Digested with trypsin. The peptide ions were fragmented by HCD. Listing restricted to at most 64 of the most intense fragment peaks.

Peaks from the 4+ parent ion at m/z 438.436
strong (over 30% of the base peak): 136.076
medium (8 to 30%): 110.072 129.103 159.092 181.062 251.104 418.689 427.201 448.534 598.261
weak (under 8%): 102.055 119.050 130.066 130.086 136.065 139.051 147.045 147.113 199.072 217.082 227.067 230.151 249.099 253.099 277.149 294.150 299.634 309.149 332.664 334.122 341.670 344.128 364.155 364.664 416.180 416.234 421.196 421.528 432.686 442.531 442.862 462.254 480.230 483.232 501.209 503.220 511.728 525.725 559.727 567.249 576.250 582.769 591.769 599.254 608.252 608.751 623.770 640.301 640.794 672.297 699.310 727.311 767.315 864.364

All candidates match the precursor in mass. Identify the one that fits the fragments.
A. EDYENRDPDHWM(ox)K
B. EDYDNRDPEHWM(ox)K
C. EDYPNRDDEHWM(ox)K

Answer: C (EDYPNRDDEHWM(ox)K).

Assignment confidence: almost certain
Peaks accounted for: 136.076 = imm. Y, 448.534 = y10^3, 129.103 = y1-H2O, 598.261 = internal-PNRDD, 110.072 = imm. H, 159.092 = imm. W, 672.297 = y10^2, 102.055 = a1, 640.301 = y10-CH4SO^2, 591.769 = y9-CH4SO^2, 227.067 = b2-H2O, 480.230 = y3, 147.113 = y1, 130.086 = y1-NH3, 364.664 = y5-H2O^2, 501.209 = internal-NRDD, 309.149 = y4^2, 416.234 = y3-CH4SO, 294.150 = y2, 416.180 = y9^3, 623.770 = y9^2, 230.151 = y2-CH4SO, 277.149 = y4-CH4SO^2, 483.232 = internal-PNRD, 217.082 = a2, 334.122 = internal-WM(ox)